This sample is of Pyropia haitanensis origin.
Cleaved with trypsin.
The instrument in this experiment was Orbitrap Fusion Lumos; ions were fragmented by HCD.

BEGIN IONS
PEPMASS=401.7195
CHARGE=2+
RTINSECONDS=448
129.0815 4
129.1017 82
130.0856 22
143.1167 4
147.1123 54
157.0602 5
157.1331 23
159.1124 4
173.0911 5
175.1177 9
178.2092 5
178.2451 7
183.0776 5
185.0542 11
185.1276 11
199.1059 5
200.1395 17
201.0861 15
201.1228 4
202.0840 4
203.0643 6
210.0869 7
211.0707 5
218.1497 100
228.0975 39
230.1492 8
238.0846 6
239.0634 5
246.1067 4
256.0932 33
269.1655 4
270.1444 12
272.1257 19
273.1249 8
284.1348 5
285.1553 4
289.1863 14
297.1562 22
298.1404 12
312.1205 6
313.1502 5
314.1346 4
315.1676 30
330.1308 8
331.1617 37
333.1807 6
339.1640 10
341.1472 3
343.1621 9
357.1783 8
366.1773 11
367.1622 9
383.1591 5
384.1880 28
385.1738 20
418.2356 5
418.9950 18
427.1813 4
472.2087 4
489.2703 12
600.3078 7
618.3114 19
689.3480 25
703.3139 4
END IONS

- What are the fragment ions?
  129.1017 is y1-H2O | 130.0856 is y1-NH3 | 147.1123 is y1 | 157.1331 is a2 | 185.1276 is b2 | 200.1395 is y2-H2O | 201.1228 is y2-NH3 | 218.1497 is y2 | 272.1257 is internal AEA | 289.1863 is y3 | 312.1205 is internal EAE-H2O | 330.1308 is internal EAE | 343.1621 is internal AEAA | 418.2356 is y4 | 489.2703 is y5 | 600.3078 is y6-H2O | 618.3114 is y6 | 689.3480 is y7

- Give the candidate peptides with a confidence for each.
  LAEAEAAK - very strong, 99%

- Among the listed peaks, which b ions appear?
  b2.

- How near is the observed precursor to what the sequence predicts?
  The theoretical m/z is 401.7189, which gives an error of +1.5 ppm.